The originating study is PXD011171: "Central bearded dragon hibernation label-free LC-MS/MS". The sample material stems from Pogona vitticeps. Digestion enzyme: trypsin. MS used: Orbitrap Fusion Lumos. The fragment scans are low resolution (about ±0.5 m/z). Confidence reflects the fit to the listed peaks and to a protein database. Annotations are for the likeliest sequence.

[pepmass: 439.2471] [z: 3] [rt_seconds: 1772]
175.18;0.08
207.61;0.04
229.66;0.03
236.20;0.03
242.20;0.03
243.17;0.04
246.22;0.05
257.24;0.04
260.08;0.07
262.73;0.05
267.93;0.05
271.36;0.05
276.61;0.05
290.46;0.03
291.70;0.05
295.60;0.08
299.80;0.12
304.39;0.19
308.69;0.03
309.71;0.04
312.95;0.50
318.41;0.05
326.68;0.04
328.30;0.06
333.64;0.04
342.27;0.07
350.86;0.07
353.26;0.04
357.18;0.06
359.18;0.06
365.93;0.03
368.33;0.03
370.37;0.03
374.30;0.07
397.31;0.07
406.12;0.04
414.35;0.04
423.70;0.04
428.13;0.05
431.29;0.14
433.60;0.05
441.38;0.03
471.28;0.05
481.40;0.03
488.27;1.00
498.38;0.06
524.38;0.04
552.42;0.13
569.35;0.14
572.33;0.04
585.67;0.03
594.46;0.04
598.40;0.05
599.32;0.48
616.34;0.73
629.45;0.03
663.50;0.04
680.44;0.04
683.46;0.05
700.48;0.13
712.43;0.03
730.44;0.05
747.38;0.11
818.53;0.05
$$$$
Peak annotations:
175.18	y1
246.22	y2
257.24	b2
299.80	y6-18^2
308.69	y6^2
353.26	b3-17
370.37	b3
431.29	y4
481.40	b4-17
488.27	y5
498.38	b4
552.42	b5-17
569.35	b5
599.32	y6-17
616.34	y6
700.48	b6
747.38	y7
818.53	y8
Putative peptide: KKLQAMQGGQAR, probability 0.99
Modified residues: none
Precursor mass error: +0.3 ppm
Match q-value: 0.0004
From protein: V-type proton ATPase subunit G (ATP6V1G2, A0A6J0V1K6)
Position in protein: 79-90
Organism: Pogona vitticeps
Precursor neutral mass: 1314.719 Da
Residues whose order the peaks leave open: G9-Q10